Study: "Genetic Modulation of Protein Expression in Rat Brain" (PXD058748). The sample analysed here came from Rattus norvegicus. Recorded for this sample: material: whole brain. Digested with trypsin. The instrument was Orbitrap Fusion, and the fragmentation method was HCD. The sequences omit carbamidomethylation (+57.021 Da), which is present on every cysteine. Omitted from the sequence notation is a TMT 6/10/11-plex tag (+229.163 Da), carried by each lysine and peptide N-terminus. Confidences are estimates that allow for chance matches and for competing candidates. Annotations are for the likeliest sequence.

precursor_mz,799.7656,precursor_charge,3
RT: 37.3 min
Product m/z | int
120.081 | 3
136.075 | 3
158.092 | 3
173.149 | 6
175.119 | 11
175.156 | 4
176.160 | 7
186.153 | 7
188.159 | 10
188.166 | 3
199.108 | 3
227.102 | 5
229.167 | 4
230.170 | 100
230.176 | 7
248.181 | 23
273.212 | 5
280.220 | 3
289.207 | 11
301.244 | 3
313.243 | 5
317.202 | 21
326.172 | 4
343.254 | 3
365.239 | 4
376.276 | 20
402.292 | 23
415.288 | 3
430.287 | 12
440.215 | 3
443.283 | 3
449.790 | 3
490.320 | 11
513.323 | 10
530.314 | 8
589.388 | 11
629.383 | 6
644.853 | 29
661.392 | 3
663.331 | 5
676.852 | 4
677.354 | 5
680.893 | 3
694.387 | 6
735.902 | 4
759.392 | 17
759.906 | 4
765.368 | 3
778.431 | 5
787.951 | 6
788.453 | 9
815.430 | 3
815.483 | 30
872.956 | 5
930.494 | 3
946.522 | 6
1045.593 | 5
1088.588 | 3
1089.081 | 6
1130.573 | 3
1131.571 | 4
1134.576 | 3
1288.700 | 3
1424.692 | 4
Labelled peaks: whole tag at 230.170, y5+ at 815.483, a2+ at 402.292, b1+ at 317.202, y1+ at 376.276, b5-CH4SO+ at 759.392, b2+ at 430.287, a1+ at 289.207, y2+ at 490.320, y3+ at 589.388, y10++ isotope at 788.453, internal DGK at 530.314, y6+ at 946.522, y10++ at 787.951, internal GKDV at 629.383, prec-CH4SO+++ at 778.431, internal M[Oxidation]DGK at 677.354, y7+ at 1045.593, internal PEV at 326.172, b8++ at 676.852, b8-CH4SO+ at 1288.700, internal PEVN at 440.215
Candidate sequences:
#1 SIMM[Oxidation]DGKDVMPEVNK	possible, 50%
#2 SIM[Oxidation]MDGKDVMPEVNK	possible, 45%
The peaks do not settle the modification site.
Protein match: Glucose-6-phosphate isomerase (Gpi, Q6P6V0); Protein positions: 110-124; Measured neutral mass: 2396.275 Da